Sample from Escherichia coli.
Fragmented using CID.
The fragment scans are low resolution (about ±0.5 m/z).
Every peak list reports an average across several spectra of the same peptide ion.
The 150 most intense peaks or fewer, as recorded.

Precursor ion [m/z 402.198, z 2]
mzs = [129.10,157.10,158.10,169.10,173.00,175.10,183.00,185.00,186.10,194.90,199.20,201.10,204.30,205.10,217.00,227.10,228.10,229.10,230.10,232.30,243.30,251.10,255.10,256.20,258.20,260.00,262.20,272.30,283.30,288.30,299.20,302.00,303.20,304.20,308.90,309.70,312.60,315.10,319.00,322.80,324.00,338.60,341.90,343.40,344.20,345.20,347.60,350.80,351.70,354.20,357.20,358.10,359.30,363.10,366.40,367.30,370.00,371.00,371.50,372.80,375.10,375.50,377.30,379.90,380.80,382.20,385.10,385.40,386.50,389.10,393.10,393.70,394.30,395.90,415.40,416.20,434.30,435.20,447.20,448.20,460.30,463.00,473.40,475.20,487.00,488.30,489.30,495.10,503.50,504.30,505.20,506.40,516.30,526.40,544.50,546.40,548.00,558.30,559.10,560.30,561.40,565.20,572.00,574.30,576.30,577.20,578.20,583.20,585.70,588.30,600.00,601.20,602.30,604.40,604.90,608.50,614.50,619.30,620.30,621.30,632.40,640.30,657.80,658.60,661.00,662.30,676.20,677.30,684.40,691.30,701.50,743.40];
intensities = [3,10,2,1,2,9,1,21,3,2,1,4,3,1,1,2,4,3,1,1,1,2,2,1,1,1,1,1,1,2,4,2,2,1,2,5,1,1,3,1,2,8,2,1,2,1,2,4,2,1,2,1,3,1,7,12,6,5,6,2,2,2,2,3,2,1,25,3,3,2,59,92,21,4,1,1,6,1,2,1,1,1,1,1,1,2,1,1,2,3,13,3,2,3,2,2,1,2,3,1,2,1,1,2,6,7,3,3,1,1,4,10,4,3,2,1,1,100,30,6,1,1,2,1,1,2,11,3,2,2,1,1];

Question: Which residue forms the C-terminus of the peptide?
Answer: That is lysine (K).

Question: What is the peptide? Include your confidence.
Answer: {"ALNADDGK": "99%"}

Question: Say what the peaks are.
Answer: [(319.00, "y3"), (434.30, "y4"), (505.20, "y5"), (619.30, "y6"), (185.00, "b2"), (299.20, "b3"), (129.10, "y1-18"), (601.20, "y6-18"), (583.20, "b6-17"), (157.10, "a2"), (393.10, "parent-18(2+)"), (435.20, "y4 iso1"), (506.40, "y5 iso1"), (620.30, "y6 iso1")]

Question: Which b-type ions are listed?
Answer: b2 and b3.

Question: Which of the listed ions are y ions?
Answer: y3, y4, y5 and y6.

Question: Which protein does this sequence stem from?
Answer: Outer membrane protein assembly factor BamB (bamB, P77774), residues 83 to 90.